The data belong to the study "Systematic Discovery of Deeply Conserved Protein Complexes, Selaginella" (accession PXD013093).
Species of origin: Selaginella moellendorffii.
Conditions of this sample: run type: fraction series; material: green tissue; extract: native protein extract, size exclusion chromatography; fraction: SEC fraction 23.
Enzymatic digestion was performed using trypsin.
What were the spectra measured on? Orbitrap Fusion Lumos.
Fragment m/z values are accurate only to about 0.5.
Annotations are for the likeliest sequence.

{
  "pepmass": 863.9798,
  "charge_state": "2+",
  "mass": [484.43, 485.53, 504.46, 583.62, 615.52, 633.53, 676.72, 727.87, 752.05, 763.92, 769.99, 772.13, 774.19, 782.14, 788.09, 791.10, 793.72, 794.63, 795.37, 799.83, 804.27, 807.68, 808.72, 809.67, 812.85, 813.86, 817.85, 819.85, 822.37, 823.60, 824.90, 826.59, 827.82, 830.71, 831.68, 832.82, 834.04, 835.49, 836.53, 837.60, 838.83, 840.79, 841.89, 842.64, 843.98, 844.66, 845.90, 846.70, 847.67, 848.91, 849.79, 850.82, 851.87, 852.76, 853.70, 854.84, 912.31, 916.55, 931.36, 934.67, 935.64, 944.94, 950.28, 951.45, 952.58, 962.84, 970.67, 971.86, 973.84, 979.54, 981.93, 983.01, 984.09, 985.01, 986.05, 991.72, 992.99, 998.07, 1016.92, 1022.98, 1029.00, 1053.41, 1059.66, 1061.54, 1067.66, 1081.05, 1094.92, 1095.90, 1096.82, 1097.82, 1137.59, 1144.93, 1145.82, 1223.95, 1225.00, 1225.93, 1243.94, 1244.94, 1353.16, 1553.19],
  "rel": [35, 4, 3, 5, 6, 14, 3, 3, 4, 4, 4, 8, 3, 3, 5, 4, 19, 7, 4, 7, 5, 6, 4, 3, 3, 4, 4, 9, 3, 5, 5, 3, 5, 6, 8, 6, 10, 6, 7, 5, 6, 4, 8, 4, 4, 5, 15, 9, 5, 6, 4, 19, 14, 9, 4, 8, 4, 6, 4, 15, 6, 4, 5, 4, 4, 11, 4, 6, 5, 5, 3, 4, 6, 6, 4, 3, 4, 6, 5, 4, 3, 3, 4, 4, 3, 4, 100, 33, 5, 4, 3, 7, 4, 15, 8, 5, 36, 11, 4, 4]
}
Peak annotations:
- 484.43: y4
- 485.53: y4 isotope
- 504.46: b4
- 583.62: y5
- 615.52: b5-H2O
- 633.53: b5
- 793.72: y7
- 794.63: y7 isotope
- 850.82: y8
- 851.87: y8 isotope
- 916.55: b8-H2O
- 934.67: b8
- 935.64: b8 isotope
- 1094.92: y10
- 1095.90: y10 isotope
- 1144.93: b10
- 1145.82: b10 isotope
- 1223.95: y11
- 1225.00: y11 isotope
- 1243.94: b11
- 1244.94: b11 isotope
- 1553.19: b14
ID: IAW(kyn)EEPFGPIVPVIR (prob. 85%); or something else (prob. 15%)
Modifications: oxidation to kynurenine on W3; Formula: C83H127N19O21; Calculated monoisotopic mass: 1725.9454 Da; Mass error: -0.2 ppm; Bonds covered: 7 of 14; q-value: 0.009; From protein: NADP-dependent glyceraldehyde-3-phosphate dehydrogenase (SELMODRAFT_270375, D8QWI7); Organism: Selaginella moellendorffii